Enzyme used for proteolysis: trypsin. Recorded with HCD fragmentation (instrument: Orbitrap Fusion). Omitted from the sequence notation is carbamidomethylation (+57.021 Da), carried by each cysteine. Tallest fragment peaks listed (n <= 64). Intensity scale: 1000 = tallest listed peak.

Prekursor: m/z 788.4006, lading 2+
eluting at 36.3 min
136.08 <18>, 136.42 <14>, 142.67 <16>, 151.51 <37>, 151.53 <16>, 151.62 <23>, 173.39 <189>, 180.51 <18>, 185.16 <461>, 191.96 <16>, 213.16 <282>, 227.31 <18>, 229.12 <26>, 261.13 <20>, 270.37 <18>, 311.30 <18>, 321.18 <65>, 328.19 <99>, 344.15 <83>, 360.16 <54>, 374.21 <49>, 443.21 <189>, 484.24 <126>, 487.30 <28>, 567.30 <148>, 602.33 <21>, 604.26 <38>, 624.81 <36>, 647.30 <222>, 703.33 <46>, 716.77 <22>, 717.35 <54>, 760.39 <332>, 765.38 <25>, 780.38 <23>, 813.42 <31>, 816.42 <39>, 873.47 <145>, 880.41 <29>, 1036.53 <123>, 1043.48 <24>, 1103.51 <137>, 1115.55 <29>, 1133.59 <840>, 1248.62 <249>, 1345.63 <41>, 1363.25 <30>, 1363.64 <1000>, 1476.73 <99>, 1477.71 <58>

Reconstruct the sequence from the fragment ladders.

The 2+ precursor at m/z 788.4006 corresponds to a neutral mass of 1574.787 Da.

y ladder (C-terminus first), start = water + proton (19.018):
y? 321.18: +302.16 = a gap of unknown composition
y? 484.24: +163.06 = Y
y? 647.30: +163.06 = Y
y? 760.39: +113.09 = L/I
y? 873.47: +113.08 = L/I
y? 1036.53: +163.06 = Y
y? 1133.59: +97.06 = P
y? 1248.62: +115.03 = D
y? 1363.64: +115.02 = D
y? 1476.73: +113.09 = L/I
Step from the last y ion to MH+: 99.06 = V

b fragments, read from the N-terminus, starting with one proton (1.007):
b2 213.16: +212.15 = a gap consistent with L/I + V
b3 328.19: +115.03 = D
b4 443.21: +115.02 = D
b6 703.33: +260.12 = a gap consistent with L/I + M(+15.99), or P + Y
b7 816.42: +113.09 = L/I

Sequence with mass gaps: VLDDPYLLYY{302.16}. I and L are not distinguished.

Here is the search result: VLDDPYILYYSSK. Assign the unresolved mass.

SSK weighs 302.159, for the gap of 302.16.
Peptide mass: 1574.787 Da (calculated).

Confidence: 0.99
Explained peaks: 136.08 Imm-Y; 185.16 a2; 213.16 b2; 229.12 int. LD; 321.18 y3; 328.19 b3; 344.15 int. LDD; 374.21 int. PYI; 443.21 b4; 484.24 y4; 487.30 int. PYIL; 567.30 y9++; 624.81 y10++; 647.30 y5; 703.33 b6; 760.39 y6; 813.42 int. PYILYY; 816.42 b7; 873.47 y7; 1036.53 y8; 1133.59 y9; 1248.62 y10; 1345.63 y11-H2O; 1363.64 y11; 1476.73 y12